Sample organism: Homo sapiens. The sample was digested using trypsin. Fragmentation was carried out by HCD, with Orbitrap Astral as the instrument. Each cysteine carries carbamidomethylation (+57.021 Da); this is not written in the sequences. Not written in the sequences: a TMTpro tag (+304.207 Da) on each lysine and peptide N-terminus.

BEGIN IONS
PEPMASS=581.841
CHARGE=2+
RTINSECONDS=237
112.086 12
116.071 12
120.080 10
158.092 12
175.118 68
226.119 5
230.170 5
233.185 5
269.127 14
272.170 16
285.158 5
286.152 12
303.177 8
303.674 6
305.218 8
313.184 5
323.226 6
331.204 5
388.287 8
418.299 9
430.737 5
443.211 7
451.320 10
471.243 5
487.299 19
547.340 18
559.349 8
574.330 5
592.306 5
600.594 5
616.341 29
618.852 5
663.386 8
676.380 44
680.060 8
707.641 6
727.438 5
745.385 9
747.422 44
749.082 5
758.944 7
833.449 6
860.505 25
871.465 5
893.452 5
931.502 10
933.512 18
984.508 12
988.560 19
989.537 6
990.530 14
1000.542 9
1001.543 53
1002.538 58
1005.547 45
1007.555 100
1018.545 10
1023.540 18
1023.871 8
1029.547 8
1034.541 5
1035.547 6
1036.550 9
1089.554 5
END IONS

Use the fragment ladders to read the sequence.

The 2+ precursor ion, m/z 581.841, has neutral mass 1161.667 Da.

Stepping through the y ions from the C-terminus, beginning from water plus a proton (19.018):
y1 175.118: +156.100 = R
y2 303.177: +128.059 = Q
y4 487.299: +184.122 = possibly A + L/I (order not shown)
y5 616.341: +129.042 = E
y6 745.385: +129.044 = E
MH+ minus the last y ion: 417.29 = L/I with the terminal +304.21

From the N-terminus, the b series, with one proton (1.007) as its origin:
b1 418.299: +417.292 = L/I with the terminal +304.21
b2 547.340: +129.041 = E
b3 676.380: +129.040 = E
b4 747.422: +71.042 = A
b5 860.505: +113.083 = L/I
b6 988.560: +128.055 = Q
From: last b ion; to: whole peptide (MH+ - H2O); difference: 156.10 = R

The peptide LEEALQR is the match, with a theoretical mass of 1161.668 Da. These steps cannot tell L from I.

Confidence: 98%
Peak annotations:
112.086: immonium R-NH3
158.092: y1-NH3
175.118: y1
286.152: y2-NH3
303.177: y2
313.184: internal ALQ
418.299: b1
443.211: internal EEAL
487.299: y4
547.340: b2
616.341: y5
676.380: b3
745.385: y6
747.422: b4
860.505: b5
988.560: b6